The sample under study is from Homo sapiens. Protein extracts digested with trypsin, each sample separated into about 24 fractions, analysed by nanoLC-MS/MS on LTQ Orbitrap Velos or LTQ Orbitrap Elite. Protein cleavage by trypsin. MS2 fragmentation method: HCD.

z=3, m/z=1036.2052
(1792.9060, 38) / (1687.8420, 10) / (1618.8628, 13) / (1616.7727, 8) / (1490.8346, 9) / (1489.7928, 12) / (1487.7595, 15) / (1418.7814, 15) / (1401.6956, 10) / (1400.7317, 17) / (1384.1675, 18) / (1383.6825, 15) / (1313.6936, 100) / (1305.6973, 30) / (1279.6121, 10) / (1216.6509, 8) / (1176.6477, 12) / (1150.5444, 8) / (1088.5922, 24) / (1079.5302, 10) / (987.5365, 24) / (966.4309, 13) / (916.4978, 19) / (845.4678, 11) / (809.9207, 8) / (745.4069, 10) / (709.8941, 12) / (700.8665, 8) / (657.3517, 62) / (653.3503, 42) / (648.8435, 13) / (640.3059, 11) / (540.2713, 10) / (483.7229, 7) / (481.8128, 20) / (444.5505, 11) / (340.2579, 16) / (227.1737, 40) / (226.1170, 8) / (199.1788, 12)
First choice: LLIPERDPLEEIAESSPQTAANSAAELLK as its M+1 isotope (confidence 90%)
Calculated mass: 3104.6241 Da; Protein's organism: Homo sapiens; Observed mass: 3105.594 Da (M+1 peak); Residues the ladder does not order: P4-E10, N22-K29
Fragment ions: 845.4678 (y(8)); 916.4978 (y(9)); 987.5365 (y(10)); 1088.5922 (y(11)); 1216.6509 (y(12)); 1313.6936 (y(13)); 657.3517 (y(13) 2+); 1400.7317 (y(14)); 700.8665 (y(14) 2+); 1487.7595 (y(15)); 1687.8420 (y(17)); 1383.6825 (y(26) 2+); 227.1737 (b(2)); 340.2579 (b(3)); 1176.6477 (b(10)); 1305.6973 (b(11)); 653.3503 (b(11) 2+); 1418.7814 (b(12)); 709.8941 (b(12) 2+); 1489.7928 (b(13)); 745.4069 (b(13) 2+); 1618.8628 (b(14)); 809.9207 (b(14) 2+); 1792.9060 (b(16)); 648.8435 (y(13)-NH3 2+); 199.1788 (a(2)); 226.1170 (internal-PQ)